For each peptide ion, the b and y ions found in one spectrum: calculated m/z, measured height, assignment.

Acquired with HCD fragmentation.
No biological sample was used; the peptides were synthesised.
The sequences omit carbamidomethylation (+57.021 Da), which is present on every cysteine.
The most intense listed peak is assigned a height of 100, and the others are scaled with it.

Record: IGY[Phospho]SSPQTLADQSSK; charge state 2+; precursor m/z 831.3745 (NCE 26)
147.113=3 "y(1)", 171.113=2 "b(2)", 234.145=7 "y(2)", 321.177=11 "y(3)", 414.142=29 "b(3)",
449.235=13 "y(4)", 501.174=17 "b(4)", 537.775=7 "y(10)++", 564.262=22 "y(5)", 581.291=3 "y(11)++",
588.207=29 "b(5)", 635.299=44 "y(6)", 746.322=7 "y(13)++", 748.384=18 "y(7)", 774.833=17 "y(14)++",
849.431=25 "y(8)", 914.366=6 "b(8)", 977.490=4 "y(9)", 1027.450=9 "b(9)", 1074.543=100 "y(10)",
1098.487=6 "b(10)", 1161.575=22 "y(11)", 1213.514=7 "b(11)", 1248.607=19 "y(12)", 1341.572=3 "b(12)",
1428.604=1 "b(13)", 1491.636=2 "y(13)", 1548.658=2 "y(14)"

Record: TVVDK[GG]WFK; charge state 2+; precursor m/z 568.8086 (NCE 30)
147.113=7 "y(1)", 201.123=43 "b(2)", 294.181=6 "y(2)", 300.192=3 "b(3)", 468.751=10 "y(6)++",
480.261=9 "y(3)", 518.285=3 "y(7)++", 722.398=14 "y(4)", 837.425=32 "y(5)", 936.494=100 "y(6)",
990.504=1 "b(7)", 1035.562=3 "y(7)"

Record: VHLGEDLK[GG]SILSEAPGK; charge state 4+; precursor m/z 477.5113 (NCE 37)
147.113=15 "y(1)", 151.097=5 "y(3)++", 204.134=27 "y(2)", 237.135=41 "b(2)", 294.653=1 "y(6)++",
301.187=100 "y(3)", 350.219=19 "b(3)", 372.224=30 "y(4)", 407.240=4 "b(4)", 501.267=9 "y(5)",
503.769=3 "b(8)++", 536.283=9 "b(5)", 547.285=2 "b(9)++", 588.299=35 "y(6)", 651.310=25 "b(6)",
701.383=8 "y(7)", 764.394=23 "b(7)", 901.499=2 "y(9)", 1006.532=3 "b(8)", 1093.564=2 "b(9)"

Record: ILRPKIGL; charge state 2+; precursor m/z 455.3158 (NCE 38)
132.102=32 "y(1)", 189.123=37 "y(2)", 227.175=6 "b(2)", 302.207=3 "y(3)", 304.716=4 "b(5)++",
342.232=2 "y(6)++", 361.258=14 "b(6)++", 383.277=45 "b(3)", 389.769=8 "b(7)++", 398.774=13 "y(7)++",
430.302=2 "y(4)", 480.329=2 "b(4)", 527.355=12 "y(5)", 608.424=100 "b(5)", 683.456=29 "y(6)",
721.508=13 "b(6)", 778.530=9 "b(7)", 796.540=56 "y(7)"

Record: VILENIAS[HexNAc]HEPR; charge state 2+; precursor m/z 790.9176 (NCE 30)
175.119=9 "y(1)", 213.160=88 "b(2)", 272.172=100 "y(2)", 326.244=24 "b(3)", 401.214=20 "y(3)",
455.286=10 "b(4)", 538.273=19 "y(4)", 569.329=15 "b(5)", 682.413=11 "b(6)", 828.385=14 "y(5)",
899.422=35 "y(6)", 1012.506=6 "y(7)", 1126.549=20 "y(8)", 1255.591=25 "y(9)", 1368.675=24 "y(10)"

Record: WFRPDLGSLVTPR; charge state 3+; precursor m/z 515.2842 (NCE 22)
175.119=5 "y(1)", 236.648=8 "y(4)++", 272.172=10 "y(2)", 293.190=12 "y(5)++", 334.155=3 "b(2)",
336.706=6 "y(6)++", 351.672=3 "b(5)++", 373.219=58 "y(3)", 408.214=5 "b(6)++", 436.724=10 "b(7)++",
472.288=100 "y(4)", 480.240=24 "b(8)++", 490.256=2 "b(3)", 536.782=15 "b(9)++", 585.372=18 "y(5)",
587.309=2 "b(4)", 605.849=14 "y(11)++", 672.404=11 "y(6)", 679.383=21 "y(12)++", 702.336=4 "b(5)",
729.425=9 "y(7)", 815.420=8 "b(6)", 872.441=13 "b(7)", 959.473=26 "b(8)", 1072.557=12 "b(9)"

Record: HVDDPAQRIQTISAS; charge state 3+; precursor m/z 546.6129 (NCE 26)
106.050=40 "y(1)", 177.087=29 "y(2)", 237.135=16 "b(2)", 264.119=18 "y(3)", 282.624=4 "b(5)++",
318.143=8 "b(6)++", 352.162=4 "b(3)", 377.203=1 "y(4)", 382.172=2 "b(7)++", 460.223=6 "b(8)++",
467.188=30 "b(4)", 478.251=3 "y(5)", 516.765=10 "b(9)++", 564.241=4 "b(5)", 580.794=51 "b(10)++",
586.325=2 "y(11)++", 606.309=7 "y(6)", 631.318=100 "b(11)++", 635.278=2 "b(6)", 687.860=65 "b(12)++",
719.393=7 "y(7)", 731.376=82 "b(13)++", 766.894=33 "b(14)++"

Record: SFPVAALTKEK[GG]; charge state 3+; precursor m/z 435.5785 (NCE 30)
235.108=37 "b(2)", 261.156=11 "y(1)", 390.198=10 "y(2)", 518.293=25 "y(3)", 535.814=23 "y(9)++",
619.341=47 "y(4)", 732.425=31 "y(5)", 803.462=33 "y(6)", 874.499=100 "y(7)", 973.568=15 "y(8)"

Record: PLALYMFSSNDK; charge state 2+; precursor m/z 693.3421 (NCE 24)
147.113=6 "y(1)", 211.144=80 "b(2)", 262.140=4 "y(2)", 282.181=100 "b(3)", 376.183=5 "y(3)",
395.265=56 "b(4)", 463.215=11 "y(4)", 550.247=21 "y(5)", 558.329=28 "b(5)", 588.274=1 "y(10)++",
644.816=2 "y(11)++", 689.369=15 "b(6)", 697.315=32 "y(6)", 828.356=43 "y(7)", 836.438=6 "b(7)",
923.470=3 "b(8)", 991.419=65 "y(8)", 1104.503=30 "y(9)", 1175.540=67 "y(10)", 1239.571=2 "b(11)",
1288.624=11 "y(11)"

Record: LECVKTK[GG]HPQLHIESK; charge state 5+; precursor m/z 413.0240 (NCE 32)
147.113=19 "y(1)", 234.145=46 "y(2)", 238.639=6 "y(4)++", 243.134=10 "b(2)", 307.169=6 "y(5)++",
317.847=14 "y(8)+++", 363.187=19 "y(3)", 363.533=2 "y(9)+++", 363.711=3 "y(6)++", 403.165=3 "b(3)",
403.213=3 "b(9)+++", 427.740=2 "y(7)++", 476.271=100 "y(4)", 477.928=2 "y(11)+++", 520.627=12 "y(12)+++",
529.280=3 "b(12)+++", 544.796=6 "y(9)++", 553.649=6 "y(13)+++", 604.316=5 "b(9)++", 606.993=5 "y(14)+++",
613.330=15 "y(5)", 665.865=2 "y(10)++", 716.389=6 "y(11)++", 726.414=18 "y(6)", 780.436=6 "y(12)++",
793.417=2 "b(12)++", 854.473=6 "y(7)", 951.526=10 "y(8)"

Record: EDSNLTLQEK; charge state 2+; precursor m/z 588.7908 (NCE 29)
147.113=10 "y(1)", 245.077=16 "b(2)", 276.155=19 "y(2)", 332.109=3 "b(3)", 404.214=21 "y(3)",
446.152=4 "b(4)", 466.756=1 "y(8)++", 517.298=47 "y(4)", 559.236=4 "b(5)", 618.346=100 "y(5)",
731.430=34 "y(6)", 845.473=14 "y(7)", 932.505=27 "y(8)", 1047.532=5 "y(9)"